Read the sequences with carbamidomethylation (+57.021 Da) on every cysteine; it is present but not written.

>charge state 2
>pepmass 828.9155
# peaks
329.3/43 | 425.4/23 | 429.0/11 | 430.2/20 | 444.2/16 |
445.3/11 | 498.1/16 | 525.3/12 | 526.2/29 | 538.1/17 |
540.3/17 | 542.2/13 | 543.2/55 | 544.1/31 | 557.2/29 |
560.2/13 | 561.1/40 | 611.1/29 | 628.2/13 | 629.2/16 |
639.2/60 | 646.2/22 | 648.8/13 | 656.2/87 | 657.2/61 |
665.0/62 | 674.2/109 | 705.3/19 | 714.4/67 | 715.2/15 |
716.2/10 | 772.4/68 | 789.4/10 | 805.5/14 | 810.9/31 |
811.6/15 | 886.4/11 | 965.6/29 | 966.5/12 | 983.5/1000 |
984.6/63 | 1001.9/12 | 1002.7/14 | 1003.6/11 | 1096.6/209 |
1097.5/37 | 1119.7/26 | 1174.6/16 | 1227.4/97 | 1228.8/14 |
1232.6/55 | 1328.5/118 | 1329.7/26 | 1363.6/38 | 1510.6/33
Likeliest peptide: NDVTMLPNPHLMFK
Conf.: 0.99
PTMs: none
Monoisotopic mass: 1655.8164 Da
Error: +0.0 ppm
Intensity explained: 75%
Bond coverage: 9 of 13
Observed mass: 1655.816 Da
Order taken from the database: N1-D2, P7-N8, P9-L11
Ions assigned: b4 = 430.2; b5-H2O = 543.2; b5 = 561.1; a6 = 646.2; b6-H2O = 656.2; y11 2+ = 665.0; b6 = 674.2; y12 2+ = 714.4; y6 = 772.4; y8 = 983.5; y8 iso1 = 984.6; y9 = 1096.6; y9 iso1 = 1097.5; y10 = 1227.4; b11 = 1232.6; y11 = 1328.5; y11 iso1 = 1329.7; b12 = 1363.6; b13 = 1510.6

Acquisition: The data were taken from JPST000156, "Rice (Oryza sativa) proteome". The sample was taken from Oryza sativa. Sample details: material: undifferentiated cultured cells; extract: tryptic digest. The protease used was trypsin. MS/MS acquired on LTQ Orbitrap. Fragment m/z values are accurate only to about 0.5.